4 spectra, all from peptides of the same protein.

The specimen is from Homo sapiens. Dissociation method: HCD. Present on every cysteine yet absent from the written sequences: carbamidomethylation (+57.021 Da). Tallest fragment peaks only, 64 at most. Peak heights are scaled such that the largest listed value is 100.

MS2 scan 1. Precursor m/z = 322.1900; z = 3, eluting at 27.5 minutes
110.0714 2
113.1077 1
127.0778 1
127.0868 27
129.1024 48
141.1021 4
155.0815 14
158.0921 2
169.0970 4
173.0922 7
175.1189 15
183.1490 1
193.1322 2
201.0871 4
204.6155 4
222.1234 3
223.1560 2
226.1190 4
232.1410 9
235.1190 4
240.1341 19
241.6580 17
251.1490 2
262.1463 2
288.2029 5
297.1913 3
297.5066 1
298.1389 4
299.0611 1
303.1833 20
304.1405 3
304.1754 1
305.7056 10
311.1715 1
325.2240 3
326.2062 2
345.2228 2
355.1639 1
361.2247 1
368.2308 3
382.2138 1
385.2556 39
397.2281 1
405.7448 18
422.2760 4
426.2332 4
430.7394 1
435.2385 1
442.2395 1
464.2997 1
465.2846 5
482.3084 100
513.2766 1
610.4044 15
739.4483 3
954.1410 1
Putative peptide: GPAEKPPLR
Reliability: 0.99
Competing matches: none
Interpreted peaks:
110.0714 2 unassigned
113.1077 1 unassigned
127.0778 1 unassigned
127.0868 27 a2
129.1024 48 unassigned
141.1021 4 internal-PA-CO
155.0815 14 b2
158.0921 2 y1-NH3
169.0970 4 internal-PA
173.0922 7 internal-AE-CO
175.1189 15 y1
183.1490 1 unassigned
193.1322 2 y3^2+
201.0871 4 internal-AE
204.6155 4 unassigned
222.1234 3 unassigned
223.1560 2 unassigned
226.1190 4 b3
232.1410 9 unassigned
235.1190 4 unassigned
240.1341 19 unassigned
241.6580 17 y4^2+
251.1490 2 unassigned
262.1463 2 unassigned
288.2029 5 y2
297.1913 3 y5-NH3^2+
297.5066 1 unassigned
298.1389 4 internal-PAE
299.0611 1 unassigned
303.1833 20 y8^3+
304.1405 3 unassigned
304.1754 1 unassigned
305.7056 10 y5^2+
311.1715 1 unassigned
325.2240 3 unassigned
326.2062 2 unassigned
345.2228 2 unassigned
355.1639 1 b4
361.2247 1 y6-H2O^2+
368.2308 3 y3-NH3
382.2138 1 unassigned
385.2556 39 y3
397.2281 1 y7-NH3^2+
405.7448 18 y7^2+
422.2760 4 unassigned
426.2332 4 internal-PAEK
430.7394 1 unassigned
435.2385 1 unassigned
442.2395 1 unassigned
464.2997 1 y4-H2O
465.2846 5 y4-NH3
482.3084 100 y4
513.2766 1 unassigned
610.4044 15 y5
739.4483 3 y6
954.1410 1 unassigned

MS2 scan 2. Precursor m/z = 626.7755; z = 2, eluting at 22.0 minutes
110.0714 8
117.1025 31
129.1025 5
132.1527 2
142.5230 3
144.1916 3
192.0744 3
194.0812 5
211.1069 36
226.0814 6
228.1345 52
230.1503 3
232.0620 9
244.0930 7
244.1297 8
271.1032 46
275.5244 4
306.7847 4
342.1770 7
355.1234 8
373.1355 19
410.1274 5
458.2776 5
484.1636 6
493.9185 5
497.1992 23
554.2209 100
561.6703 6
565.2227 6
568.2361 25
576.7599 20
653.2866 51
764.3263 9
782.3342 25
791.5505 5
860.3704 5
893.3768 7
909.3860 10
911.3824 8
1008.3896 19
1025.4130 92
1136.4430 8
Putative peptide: VQNEEVGPEHD
Reliability: 0.99
Competing matches: none
Interpreted peaks:
110.0714 8 immonium H
117.1025 31 unassigned
129.1025 5 unassigned
132.1527 2 unassigned
142.5230 3 unassigned
144.1916 3 unassigned
192.0744 3 unassigned
194.0812 5 unassigned
211.1069 36 b2-NH3
226.0814 6 internal-NE-H2O
228.1345 52 b2
230.1503 3 unassigned
232.0620 9 unassigned
244.0930 7 internal-NE
244.1297 8 unassigned
271.1032 46 y2
275.5244 4 unassigned
306.7847 4 unassigned
342.1770 7 b3
355.1234 8 internal-NEE-H2O
373.1355 19 internal-NEE
410.1274 5 unassigned
458.2776 5 unassigned
484.1636 6 unassigned
493.9185 5 unassigned
497.1992 23 y4
554.2209 100 y5
561.6703 6 unassigned
565.2227 6 unassigned
568.2361 25 y10-H2O^2+
576.7599 20 unassigned
653.2866 51 y6
764.3263 9 y7-H2O
782.3342 25 y7
791.5505 5 unassigned
860.3704 5 unassigned
893.3768 7 unassigned
909.3860 10 unassigned
911.3824 8 y8
1008.3896 19 y9-NH3
1025.4130 92 y9
1136.4430 8 y10-NH3

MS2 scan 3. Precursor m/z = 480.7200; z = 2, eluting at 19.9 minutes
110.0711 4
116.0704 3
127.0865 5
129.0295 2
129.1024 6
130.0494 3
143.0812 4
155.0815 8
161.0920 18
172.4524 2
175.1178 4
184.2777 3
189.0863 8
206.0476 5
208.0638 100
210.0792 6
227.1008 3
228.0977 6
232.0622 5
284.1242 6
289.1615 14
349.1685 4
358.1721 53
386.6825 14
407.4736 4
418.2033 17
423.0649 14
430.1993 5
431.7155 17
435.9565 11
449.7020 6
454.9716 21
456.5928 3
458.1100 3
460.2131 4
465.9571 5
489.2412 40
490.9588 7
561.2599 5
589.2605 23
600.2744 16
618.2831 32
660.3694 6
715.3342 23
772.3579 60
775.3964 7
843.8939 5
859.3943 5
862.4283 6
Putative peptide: TSGPEAENR
Reliability: 0.90
Competing matches: none
Interpreted peaks:
110.0711 4 unassigned
116.0704 3 unassigned
127.0865 5 internal-GP-CO
129.0295 2 unassigned
129.1024 6 unassigned
130.0494 3 unassigned
143.0812 4 unassigned
155.0815 8 internal-GP
161.0920 18 a2
172.4524 2 unassigned
175.1178 4 y1
184.2777 3 unassigned
189.0863 8 b2
206.0476 5 unassigned
208.0638 100 unassigned
210.0792 6 unassigned
227.1008 3 internal-PE
228.0977 6 b3-H2O
232.0622 5 unassigned
284.1242 6 internal-GPE
289.1615 14 y2
349.1685 4 y6-H2O^2+
358.1721 53 y6^2+
386.6825 14 y7^2+
407.4736 4 unassigned
418.2033 17 y3
423.0649 14 unassigned
430.1993 5 y8^2+
431.7155 17 unassigned
435.9565 11 unassigned
449.7020 6 unassigned
454.9716 21 unassigned
456.5928 3 unassigned
458.1100 3 unassigned
460.2131 4 unassigned
465.9571 5 unassigned
489.2412 40 y4
490.9588 7 unassigned
561.2599 5 unassigned
589.2605 23 unassigned
600.2744 16 y5-H2O
618.2831 32 y5
660.3694 6 unassigned
715.3342 23 y6
772.3579 60 y7
775.3964 7 unassigned
843.8939 5 unassigned
859.3943 5 y8
862.4283 6 unassigned

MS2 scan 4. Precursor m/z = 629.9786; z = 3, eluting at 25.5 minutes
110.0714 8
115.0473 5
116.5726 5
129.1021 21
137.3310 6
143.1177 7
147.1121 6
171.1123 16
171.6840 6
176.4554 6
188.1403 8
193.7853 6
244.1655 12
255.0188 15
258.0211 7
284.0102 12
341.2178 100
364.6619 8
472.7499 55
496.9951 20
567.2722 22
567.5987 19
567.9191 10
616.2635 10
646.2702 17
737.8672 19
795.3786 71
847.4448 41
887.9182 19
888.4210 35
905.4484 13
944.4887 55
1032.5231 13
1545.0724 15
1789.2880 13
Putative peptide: LGQN[Deamidated]GEEKSPPNASHPPK
Reliability: 0.99
Competing matches: none
Interpreted peaks:
110.0714 8 immonium H
115.0473 5 unassigned
116.5726 5 unassigned
129.1021 21 y1-H2O
137.3310 6 unassigned
143.1177 7 a2
147.1121 6 y1
171.1123 16 b2
171.6840 6 unassigned
176.4554 6 unassigned
188.1403 8 unassigned
193.7853 6 unassigned
244.1655 12 y2
255.0188 15 unassigned
258.0211 7 unassigned
284.0102 12 unassigned
341.2178 100 y3
364.6619 8 unassigned
472.7499 55 y9^2+
496.9951 20 unassigned
567.2722 22 unassigned
567.5987 19 unassigned
567.9191 10 unassigned
616.2635 10 unassigned
646.2702 17 unassigned
737.8672 19 y14^2+
795.3786 71 y15^2+
847.4448 41 y8
887.9182 19 y17^2+
888.4210 35 y17^2+ isotope
905.4484 13 unassigned
944.4887 55 y9
1032.5231 13 unassigned
1545.0724 15 unassigned
1789.2880 13 unassigned

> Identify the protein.
CapZ-interacting protein (RCSD1, Q6JBY9).

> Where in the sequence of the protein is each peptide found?
LGQNGEEKSPPNASHPPK (60-77), GPAEKPPLR (232-240), TSGPEAENR (287-295), VQNEEVGPEHD (322-332).

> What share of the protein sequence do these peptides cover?
Of the 416 residues in the protein, the peptides cover 47, or 11%.